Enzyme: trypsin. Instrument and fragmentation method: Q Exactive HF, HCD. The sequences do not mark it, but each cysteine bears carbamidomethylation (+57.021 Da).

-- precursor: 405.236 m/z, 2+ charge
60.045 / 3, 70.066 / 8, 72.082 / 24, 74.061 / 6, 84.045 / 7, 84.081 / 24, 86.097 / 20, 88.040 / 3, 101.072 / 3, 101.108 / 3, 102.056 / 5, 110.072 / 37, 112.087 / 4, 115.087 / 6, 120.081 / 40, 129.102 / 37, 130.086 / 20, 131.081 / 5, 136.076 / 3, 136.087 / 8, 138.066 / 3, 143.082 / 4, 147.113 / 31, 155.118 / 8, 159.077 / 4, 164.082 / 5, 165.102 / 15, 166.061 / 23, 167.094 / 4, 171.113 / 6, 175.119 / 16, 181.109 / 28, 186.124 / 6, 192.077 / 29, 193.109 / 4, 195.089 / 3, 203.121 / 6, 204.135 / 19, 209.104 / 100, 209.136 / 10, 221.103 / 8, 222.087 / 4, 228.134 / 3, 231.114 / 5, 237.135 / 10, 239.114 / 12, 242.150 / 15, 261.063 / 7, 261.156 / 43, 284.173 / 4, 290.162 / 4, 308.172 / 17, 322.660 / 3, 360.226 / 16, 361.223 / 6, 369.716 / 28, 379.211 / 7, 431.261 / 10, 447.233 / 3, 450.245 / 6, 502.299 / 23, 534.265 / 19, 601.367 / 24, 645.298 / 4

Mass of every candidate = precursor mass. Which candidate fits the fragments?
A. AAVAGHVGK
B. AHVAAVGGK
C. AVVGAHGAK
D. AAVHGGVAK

B, i.e. AHVAAVGGK. The matched b and y ions number 5 for A, 12 for B, 3 for C and 6 for D.

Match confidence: 99%
What each peak is:
m/z 72.08: imm V
m/z 84.08: imm K-NH3
m/z 101.11: imm K
m/z 110.07: imm H
m/z 115.09: int(AA-CO)
m/z 129.10: y1-H2O
m/z 130.09: y1-NH3
m/z 143.08: int(AA)
m/z 147.11: y1
m/z 171.11: int(VA)
m/z 181.11: a2
m/z 186.12: y2-H2O
m/z 204.14: y2
m/z 209.10: b2
m/z 228.13: int(AVG)
m/z 237.14: int(HV)
m/z 242.15: int(VAA)
m/z 261.16: y3
m/z 290.16: b3-H2O
m/z 308.17: b3
m/z 360.23: y4
m/z 369.72: y8(2+)
m/z 379.21: b4
m/z 431.26: y5
m/z 450.25: b5
m/z 502.30: y6
m/z 601.37: y7